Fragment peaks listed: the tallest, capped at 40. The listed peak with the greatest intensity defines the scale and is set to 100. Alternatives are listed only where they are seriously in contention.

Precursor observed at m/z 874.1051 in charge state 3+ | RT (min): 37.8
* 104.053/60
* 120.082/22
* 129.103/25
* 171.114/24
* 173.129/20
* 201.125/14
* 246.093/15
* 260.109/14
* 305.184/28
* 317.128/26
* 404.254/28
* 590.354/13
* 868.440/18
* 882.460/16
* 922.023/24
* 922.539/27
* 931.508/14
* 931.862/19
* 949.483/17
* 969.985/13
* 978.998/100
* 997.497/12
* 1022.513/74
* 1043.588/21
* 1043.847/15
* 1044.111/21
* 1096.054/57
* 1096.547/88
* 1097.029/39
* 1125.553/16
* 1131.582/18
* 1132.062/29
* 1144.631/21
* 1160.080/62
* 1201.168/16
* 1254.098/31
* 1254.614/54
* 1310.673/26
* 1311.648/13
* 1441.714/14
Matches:
- IGMGAFSPLTGFMGKQDYESVVGTK, 0.99
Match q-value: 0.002; Protein match: Sulfate adenylyltransferase (sat, A0A8S0WL52); Protein's organism: Acididesulfobacillus acetoxydans; Observed mass: 2619.293 Da; Cleavage: one end was not made by the enzyme
Assigned peaks: y18 2+ 978.998 | y20 2+ isotope 1096.547 | y19 2+ 1022.513 | y22 2+ 1160.080 | imm. M 104.053 | y20 2+ 1096.054 | y24 2+ 1254.098 | y3 305.184 | y4 404.254 | y12 1310.673 | internal GMGA 317.128 | y1-H2O 129.103 | b2 171.114 | imm. F 120.082 | y21 2+ 1131.582 | precursor-NH3 3+ 868.440 | y8 882.460 | y10 1125.553 | internal GMG 246.093 | y13 1441.714 | internal MGA 260.109 | y6 590.354 | y18-H2O 2+ 969.985 | y9 997.497

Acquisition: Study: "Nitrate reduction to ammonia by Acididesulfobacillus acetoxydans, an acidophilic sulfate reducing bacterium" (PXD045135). Source species: Acididesulfobacillus acetoxydans. Peptides were generated by digestion with trypsin. The instrument in this experiment was Orbitrap Exploris 480; ions were fragmented by HCD.